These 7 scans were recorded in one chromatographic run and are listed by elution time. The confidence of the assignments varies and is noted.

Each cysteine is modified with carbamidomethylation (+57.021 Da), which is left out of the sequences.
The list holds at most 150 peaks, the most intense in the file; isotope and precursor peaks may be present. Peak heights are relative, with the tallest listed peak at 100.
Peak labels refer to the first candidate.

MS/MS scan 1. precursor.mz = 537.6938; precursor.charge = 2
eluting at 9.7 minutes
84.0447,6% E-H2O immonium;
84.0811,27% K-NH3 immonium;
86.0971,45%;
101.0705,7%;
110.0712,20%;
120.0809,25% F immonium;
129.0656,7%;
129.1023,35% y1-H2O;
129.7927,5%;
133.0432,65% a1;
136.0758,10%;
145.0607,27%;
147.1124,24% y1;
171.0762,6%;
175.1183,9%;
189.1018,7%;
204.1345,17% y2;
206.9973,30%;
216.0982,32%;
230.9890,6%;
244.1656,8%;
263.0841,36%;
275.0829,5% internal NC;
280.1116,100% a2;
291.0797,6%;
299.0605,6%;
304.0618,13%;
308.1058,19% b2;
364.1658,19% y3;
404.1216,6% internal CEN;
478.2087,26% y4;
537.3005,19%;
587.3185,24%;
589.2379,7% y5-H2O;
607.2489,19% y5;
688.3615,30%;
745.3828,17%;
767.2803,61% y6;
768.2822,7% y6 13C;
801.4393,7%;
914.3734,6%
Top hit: CFCENCGK (99%)

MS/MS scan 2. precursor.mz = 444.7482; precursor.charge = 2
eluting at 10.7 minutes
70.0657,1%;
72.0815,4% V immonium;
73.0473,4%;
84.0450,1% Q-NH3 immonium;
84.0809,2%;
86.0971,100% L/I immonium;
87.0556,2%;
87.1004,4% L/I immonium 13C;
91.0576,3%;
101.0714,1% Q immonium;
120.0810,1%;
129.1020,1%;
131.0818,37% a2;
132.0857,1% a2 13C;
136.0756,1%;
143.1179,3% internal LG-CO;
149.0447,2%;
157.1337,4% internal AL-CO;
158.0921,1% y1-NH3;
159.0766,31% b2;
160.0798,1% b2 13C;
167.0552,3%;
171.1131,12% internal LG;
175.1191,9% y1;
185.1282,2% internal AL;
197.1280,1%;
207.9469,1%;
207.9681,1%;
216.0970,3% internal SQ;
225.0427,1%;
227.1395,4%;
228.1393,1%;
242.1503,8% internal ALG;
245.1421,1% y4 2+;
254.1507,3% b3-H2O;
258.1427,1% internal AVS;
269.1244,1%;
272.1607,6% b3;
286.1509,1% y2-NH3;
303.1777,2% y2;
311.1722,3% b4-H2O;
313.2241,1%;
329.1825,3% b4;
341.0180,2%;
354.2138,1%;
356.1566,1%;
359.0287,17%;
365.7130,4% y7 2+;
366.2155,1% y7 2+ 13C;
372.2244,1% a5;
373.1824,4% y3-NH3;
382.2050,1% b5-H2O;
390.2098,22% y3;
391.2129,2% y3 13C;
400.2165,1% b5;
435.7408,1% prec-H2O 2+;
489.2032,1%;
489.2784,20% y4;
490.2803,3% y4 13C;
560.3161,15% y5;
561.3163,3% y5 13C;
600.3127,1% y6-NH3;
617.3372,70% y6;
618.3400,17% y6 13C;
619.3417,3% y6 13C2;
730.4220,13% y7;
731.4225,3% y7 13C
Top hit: SALGAVSQR (99%)

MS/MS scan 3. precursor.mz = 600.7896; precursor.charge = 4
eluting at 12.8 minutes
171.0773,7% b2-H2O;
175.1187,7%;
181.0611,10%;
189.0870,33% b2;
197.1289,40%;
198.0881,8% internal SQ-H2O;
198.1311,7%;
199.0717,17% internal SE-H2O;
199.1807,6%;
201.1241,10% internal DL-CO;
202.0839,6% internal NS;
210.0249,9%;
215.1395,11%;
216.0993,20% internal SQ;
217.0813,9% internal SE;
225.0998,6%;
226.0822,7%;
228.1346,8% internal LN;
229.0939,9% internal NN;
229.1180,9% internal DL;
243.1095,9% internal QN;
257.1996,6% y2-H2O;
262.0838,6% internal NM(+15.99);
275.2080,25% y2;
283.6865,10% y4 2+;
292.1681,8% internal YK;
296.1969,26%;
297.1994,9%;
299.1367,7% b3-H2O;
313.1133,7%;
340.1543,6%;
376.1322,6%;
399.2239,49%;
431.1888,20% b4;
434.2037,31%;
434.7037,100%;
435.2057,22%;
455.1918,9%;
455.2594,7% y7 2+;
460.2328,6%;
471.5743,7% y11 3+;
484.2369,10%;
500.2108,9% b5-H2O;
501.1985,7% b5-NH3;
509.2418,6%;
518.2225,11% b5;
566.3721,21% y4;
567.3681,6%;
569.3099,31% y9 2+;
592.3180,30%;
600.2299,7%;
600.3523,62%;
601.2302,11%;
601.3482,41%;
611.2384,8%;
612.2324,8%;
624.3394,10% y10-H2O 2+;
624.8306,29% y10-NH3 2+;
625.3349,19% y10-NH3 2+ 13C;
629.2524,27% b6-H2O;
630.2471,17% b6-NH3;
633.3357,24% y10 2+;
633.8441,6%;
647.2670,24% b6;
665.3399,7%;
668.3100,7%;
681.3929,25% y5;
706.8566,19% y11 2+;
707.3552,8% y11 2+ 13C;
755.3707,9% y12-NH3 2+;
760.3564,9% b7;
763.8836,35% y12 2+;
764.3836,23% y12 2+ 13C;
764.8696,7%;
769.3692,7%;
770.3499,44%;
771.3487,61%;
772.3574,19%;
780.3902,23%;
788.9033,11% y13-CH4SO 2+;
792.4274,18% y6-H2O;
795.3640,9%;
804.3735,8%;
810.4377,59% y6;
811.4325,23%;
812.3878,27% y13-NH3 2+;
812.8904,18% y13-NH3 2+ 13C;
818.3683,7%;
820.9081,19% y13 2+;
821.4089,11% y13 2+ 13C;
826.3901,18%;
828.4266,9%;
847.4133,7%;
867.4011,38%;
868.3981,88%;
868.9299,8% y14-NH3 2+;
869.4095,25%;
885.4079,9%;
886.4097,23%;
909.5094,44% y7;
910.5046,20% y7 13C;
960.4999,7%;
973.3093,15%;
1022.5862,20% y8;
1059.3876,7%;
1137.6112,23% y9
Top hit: TSQNSELNNM(+15.99)QDLVEDYKKK (99%)

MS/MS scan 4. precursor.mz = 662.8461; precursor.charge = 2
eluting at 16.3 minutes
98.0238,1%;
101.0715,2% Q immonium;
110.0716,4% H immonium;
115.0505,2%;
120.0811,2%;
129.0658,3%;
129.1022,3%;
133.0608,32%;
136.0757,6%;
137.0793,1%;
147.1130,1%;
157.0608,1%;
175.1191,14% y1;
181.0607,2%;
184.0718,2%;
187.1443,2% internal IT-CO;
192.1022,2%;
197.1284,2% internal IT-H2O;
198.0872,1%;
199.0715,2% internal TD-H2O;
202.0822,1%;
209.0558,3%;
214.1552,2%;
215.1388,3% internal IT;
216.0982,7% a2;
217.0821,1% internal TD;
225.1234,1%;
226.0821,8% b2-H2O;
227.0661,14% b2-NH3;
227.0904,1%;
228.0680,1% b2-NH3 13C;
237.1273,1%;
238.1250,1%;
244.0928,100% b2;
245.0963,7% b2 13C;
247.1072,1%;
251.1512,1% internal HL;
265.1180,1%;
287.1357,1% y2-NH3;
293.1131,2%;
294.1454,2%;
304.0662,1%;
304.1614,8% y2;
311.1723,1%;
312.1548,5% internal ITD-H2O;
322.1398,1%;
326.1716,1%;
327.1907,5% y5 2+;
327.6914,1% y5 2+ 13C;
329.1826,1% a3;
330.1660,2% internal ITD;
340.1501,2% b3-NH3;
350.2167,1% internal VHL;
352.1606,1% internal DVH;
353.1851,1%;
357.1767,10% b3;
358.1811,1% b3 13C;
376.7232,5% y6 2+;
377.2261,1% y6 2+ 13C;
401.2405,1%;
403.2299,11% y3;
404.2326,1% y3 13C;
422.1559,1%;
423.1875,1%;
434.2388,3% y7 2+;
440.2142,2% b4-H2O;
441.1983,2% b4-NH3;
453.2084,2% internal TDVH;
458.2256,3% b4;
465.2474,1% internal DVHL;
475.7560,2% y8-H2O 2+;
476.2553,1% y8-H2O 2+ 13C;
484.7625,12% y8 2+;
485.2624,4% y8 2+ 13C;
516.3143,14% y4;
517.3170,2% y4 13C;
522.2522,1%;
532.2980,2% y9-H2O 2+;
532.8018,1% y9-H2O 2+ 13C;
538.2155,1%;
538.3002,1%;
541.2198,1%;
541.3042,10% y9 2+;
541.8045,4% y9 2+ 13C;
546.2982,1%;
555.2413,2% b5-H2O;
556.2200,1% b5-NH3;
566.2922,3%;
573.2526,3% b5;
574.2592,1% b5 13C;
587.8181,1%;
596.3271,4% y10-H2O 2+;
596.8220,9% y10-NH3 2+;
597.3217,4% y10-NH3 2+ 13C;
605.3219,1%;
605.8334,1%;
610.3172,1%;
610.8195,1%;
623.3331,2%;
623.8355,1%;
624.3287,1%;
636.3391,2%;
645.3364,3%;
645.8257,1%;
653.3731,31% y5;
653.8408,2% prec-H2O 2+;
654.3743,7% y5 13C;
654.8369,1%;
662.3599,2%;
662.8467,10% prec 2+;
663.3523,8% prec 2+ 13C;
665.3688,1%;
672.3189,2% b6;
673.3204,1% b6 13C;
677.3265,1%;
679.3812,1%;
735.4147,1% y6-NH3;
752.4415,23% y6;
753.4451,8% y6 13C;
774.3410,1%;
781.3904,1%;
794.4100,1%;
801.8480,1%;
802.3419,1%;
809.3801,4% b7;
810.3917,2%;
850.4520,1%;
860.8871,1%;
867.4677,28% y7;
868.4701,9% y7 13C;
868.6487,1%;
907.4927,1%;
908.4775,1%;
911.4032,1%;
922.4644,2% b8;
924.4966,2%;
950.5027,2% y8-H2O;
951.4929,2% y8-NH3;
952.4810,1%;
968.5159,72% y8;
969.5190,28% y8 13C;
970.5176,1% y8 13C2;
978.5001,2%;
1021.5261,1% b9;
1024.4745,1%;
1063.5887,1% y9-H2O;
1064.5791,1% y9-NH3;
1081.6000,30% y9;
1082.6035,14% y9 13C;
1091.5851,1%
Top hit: DQITDVHLVER (99%)

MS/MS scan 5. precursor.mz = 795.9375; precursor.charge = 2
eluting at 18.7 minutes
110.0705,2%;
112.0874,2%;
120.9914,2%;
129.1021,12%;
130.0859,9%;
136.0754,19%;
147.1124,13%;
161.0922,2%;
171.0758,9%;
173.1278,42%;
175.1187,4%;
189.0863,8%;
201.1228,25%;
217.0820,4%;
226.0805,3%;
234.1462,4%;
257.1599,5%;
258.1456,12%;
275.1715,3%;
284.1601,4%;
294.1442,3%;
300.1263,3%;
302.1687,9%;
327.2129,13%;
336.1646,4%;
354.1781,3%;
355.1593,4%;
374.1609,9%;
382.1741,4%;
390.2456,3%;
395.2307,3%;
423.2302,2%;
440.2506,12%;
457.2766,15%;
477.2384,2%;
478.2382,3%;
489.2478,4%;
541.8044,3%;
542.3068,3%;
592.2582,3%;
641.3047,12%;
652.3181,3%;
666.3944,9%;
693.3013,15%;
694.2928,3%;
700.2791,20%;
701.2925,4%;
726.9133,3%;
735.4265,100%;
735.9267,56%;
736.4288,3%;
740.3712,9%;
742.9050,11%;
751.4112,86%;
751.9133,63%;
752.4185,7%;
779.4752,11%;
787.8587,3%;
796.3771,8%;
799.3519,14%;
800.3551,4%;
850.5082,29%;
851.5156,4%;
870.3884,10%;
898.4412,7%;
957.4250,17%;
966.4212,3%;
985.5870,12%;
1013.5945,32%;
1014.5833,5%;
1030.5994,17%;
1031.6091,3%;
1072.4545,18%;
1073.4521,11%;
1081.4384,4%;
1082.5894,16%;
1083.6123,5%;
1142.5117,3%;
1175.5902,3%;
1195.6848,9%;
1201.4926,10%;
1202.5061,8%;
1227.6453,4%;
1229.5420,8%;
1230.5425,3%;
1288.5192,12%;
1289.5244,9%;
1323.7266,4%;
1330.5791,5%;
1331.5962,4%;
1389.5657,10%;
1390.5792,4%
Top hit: unknown

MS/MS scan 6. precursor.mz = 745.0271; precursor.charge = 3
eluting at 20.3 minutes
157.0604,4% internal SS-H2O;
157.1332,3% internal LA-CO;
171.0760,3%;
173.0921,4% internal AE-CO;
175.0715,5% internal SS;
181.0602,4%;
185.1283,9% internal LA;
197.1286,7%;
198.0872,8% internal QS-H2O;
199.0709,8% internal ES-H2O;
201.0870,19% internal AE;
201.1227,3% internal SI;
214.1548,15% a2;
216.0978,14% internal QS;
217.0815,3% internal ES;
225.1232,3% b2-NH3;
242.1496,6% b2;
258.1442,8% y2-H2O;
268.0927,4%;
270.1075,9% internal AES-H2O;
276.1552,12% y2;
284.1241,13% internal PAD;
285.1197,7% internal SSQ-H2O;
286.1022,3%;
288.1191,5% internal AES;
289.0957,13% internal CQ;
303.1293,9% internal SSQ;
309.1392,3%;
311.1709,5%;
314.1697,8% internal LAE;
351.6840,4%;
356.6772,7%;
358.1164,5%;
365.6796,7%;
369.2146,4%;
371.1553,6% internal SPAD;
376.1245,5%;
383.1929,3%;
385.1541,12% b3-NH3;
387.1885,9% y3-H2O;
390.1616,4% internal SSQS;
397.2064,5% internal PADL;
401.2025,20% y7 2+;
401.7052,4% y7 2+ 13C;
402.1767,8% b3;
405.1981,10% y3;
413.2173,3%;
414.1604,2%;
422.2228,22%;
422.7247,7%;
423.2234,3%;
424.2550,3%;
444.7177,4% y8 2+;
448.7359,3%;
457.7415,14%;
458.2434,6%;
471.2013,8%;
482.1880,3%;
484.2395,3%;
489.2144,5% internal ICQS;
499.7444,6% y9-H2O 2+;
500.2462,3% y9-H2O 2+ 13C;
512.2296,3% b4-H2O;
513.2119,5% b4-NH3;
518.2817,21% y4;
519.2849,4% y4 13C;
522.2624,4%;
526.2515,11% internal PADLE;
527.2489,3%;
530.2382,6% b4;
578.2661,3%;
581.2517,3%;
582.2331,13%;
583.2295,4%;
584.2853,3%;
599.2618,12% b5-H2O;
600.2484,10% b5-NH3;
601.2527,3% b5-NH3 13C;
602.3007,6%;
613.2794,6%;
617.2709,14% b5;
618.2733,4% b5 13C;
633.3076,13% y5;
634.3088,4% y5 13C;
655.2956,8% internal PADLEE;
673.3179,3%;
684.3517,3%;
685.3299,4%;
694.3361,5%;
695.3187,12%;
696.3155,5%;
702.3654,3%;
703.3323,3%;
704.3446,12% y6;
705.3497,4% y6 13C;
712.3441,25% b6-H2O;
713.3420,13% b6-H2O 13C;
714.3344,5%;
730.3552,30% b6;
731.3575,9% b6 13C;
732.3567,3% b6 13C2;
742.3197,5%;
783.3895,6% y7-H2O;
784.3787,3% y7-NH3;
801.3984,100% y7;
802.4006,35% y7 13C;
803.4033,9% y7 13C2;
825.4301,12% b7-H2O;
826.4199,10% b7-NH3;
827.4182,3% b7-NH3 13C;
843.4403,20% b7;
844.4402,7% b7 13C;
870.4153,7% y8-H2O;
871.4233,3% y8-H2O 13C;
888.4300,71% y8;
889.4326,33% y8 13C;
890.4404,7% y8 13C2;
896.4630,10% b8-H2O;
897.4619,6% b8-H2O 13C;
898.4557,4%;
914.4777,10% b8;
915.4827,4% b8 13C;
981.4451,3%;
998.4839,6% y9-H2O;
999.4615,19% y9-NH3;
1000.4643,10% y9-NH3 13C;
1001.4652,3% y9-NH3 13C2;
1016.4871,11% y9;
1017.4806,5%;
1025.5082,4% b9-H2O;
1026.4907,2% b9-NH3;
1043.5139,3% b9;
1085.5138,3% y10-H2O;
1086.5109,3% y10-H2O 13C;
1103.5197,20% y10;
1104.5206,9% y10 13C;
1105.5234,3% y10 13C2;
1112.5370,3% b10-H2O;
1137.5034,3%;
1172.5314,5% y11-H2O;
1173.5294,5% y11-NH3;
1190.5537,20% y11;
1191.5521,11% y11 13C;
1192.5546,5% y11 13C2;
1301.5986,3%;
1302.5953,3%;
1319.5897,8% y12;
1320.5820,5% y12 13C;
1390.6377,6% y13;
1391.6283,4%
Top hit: QICQSILAESSQSPADLEEK (99%)

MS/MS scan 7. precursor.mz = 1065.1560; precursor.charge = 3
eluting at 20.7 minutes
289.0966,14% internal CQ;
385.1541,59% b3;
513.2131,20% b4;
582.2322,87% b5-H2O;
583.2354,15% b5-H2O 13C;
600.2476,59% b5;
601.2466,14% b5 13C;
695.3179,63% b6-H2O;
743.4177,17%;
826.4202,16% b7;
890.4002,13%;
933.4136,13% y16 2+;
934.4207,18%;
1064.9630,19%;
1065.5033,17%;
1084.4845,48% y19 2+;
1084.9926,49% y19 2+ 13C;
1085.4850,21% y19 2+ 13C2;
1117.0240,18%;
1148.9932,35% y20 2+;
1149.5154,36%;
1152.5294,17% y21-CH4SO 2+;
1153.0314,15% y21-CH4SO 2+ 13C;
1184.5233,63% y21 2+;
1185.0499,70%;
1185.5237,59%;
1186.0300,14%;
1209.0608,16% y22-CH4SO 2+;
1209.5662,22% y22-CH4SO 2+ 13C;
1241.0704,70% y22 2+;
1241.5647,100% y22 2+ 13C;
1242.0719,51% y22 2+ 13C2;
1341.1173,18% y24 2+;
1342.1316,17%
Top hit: (-17.03)-QICQSILAESSQSPADLEEKKEEDSNM(+15.99)K (90%)

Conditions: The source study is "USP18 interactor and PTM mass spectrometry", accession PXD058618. The sample under study is from Homo sapiens. The study asks which features make USP18 specific for deconjugating ISG15, by comparison with its inactive paralog USP41. For mass spectrometry, USP18 was expressed in HEK293T cells, pulled down by FLAG immunoprecipitation (with FLAG-tagged ISG15), and the USP18 gel band was analysed for interactors and post-translational modifications against a control pulldown. HEK293T cells transfected with USP18 ± 6HF-ISG15; anti-FLAG IP, SDS-PAGE, USP18 band excised, in-gel trypsin digest, C18 desalting; Easy nLC 1200, EasySpray C18 45 min gradient, Q Exactive HF DDA top15 HCD. Experimental condition: strain: HEK293T; material: cells (immunoprecipitate gel band); extract: anti-FLAG immunoprecipitation. The digesting enzyme was trypsin. Spectra were recorded on Q Exactive HF using HCD fragmentation.